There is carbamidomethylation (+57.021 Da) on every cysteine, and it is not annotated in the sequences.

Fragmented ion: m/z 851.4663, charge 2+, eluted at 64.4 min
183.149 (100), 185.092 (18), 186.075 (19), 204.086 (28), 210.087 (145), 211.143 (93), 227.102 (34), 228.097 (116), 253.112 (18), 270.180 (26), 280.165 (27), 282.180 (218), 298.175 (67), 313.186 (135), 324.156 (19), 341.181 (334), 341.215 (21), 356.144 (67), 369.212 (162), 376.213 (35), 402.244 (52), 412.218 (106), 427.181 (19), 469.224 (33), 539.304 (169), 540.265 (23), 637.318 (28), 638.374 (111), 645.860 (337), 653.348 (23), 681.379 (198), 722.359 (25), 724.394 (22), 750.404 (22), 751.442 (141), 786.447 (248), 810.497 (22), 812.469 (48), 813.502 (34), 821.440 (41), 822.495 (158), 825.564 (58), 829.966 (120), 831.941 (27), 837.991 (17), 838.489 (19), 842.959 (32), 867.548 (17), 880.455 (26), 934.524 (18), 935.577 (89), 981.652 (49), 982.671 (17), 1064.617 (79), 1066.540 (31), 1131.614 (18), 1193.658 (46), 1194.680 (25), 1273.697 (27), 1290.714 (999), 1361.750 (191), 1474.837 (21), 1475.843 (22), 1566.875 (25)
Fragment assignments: 402.244 is y3 +NLR, 539.304 is y4 +H, 638.374 is y5 +V, 822.495 is y7 +AL, 935.577 is y8 +L, 1064.617 is y9 +E, 1193.658 is y10 +E, 1290.714 is y11 +P, 645.860 is y11++, 1361.750 is y12 +A, 681.379 is y12++, 1474.837 is y13 +I, 786.447 is y14++ +P, 228.097 is b2 +[Carbamyl]-SP, 341.181 is b3 +I, 412.218 is b4 +A, 1273.697 is y11-NH3, 210.087 is b2-H2O, 313.186 is a3, 842.959 is parent-NH3++, 183.149 is internal PI-CO, 211.143 is internal PI, 227.102 is internal PE, 282.180 is internal PIA, 356.144 is internal PEE, 427.181 is internal APEE, 469.224 is internal PEEL, 540.265 is internal PEELA, 637.318 is internal PIAPEE, 653.348 is internal PEELAL, 1475.843 is y13 iso1
Rank 1: [Carbamyl]-SPIAPEELALVHNLR
How sure: confident, 99%
Formula: C75H124N22O23
Cleavages seen: 11 of 14
Source protein: Small ribosomal subunit protein mS29 (DAP3, P51398)
Location: 280-294
Organism: Homo sapiens
Measured neutral mass: 1700.918 Da
Residues whose order the peaks leave open: A9-L10, N13-R15

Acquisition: The sample analysed here came from Homo sapiens. Recorded for this sample: strain: BT-474; material: cultured breast cancer cells; extract: full proteome, hydrophilic strong anion exchange fractionation; fraction: 8. Cleaved with trypsin. Fragmentation by HCD.